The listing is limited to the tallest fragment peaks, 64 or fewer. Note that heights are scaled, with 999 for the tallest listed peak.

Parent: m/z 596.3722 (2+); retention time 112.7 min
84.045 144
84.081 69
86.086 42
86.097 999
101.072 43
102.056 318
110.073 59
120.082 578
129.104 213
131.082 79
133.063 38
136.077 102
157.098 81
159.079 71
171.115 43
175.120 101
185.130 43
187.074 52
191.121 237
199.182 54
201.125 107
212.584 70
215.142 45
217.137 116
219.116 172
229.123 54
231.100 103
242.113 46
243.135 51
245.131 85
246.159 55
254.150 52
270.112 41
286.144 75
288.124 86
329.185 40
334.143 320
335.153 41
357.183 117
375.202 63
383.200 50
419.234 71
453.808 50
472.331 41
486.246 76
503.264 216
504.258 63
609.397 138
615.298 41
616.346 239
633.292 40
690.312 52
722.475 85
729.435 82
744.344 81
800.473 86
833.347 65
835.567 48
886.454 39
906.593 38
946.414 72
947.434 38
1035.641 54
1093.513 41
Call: GVEALIHAILR, 0.85
Calculated monoisotopic mass: 1190.7135 Da; Error: +13.7 ppm; Share of listed intensity explained: 38%; Source protein: Junction plakoglobin (JUP, P14923); Location: 434-444; Protein's organism: Homo sapiens; Measured neutral mass: 1190.730 Da
Assignments:
175.120  y1
472.331  y4
609.397  y5
722.475  y6
835.567  y7
906.593  y8
453.808  y8++
1035.641  y9
157.098  b2
286.144  b3
357.183  b4
129.104  a2
329.185  a4
84.045  Imm-E-H2O
86.097  Imm-L/I
102.056  Imm-E
110.073  Imm-H

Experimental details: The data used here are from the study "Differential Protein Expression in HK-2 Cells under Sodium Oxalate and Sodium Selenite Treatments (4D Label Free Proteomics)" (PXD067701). This one is from Homo sapiens. Recorded for this sample: strain: HK-2; material: cells; treatment: sodium oxalate. The sample was digested using trypsin. Fragmentation by HCD; spectra measured on Q Exactive.